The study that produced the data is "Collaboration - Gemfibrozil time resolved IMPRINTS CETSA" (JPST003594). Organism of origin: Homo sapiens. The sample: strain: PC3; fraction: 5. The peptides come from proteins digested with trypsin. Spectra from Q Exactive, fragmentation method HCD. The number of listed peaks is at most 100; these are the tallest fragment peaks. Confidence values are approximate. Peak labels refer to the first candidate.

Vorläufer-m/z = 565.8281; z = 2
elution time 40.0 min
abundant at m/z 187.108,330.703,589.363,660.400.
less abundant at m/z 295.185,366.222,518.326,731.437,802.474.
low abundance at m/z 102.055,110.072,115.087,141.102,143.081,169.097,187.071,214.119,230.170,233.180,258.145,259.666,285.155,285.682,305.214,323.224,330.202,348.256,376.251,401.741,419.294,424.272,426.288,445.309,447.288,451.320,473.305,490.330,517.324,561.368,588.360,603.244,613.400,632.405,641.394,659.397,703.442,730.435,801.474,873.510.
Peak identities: {"187.108": "y2 +PA", "258.145": "y3 +A", "376.251": "b1 +[TMTpro]-A", "447.288": "b2 +A", "518.326": "b3 +A", "589.363": "b4 +A", "660.400": "b5 +A", "731.437": "b6 +A", "802.474": "b7 +A", "873.510": "b8 +A", "169.097": "y2-H2O", "348.256": "a1", "419.294": "a2", "490.330": "a3", "561.368": "a4", "632.405": "a5", "703.442": "a6", "115.087": "internal AA-CO", "143.081": "internal AA", "214.119": "internal AAA", "285.155": "internal AAAA", "305.214": "tag ion"}
First choice: [TMTpro]-AAAAAAAAAPA (confidence 0.99)
Bond coverage: 9 of 10; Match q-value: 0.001; Taxon: Homo sapiens; Residues whose order the peaks leave open: P10-A11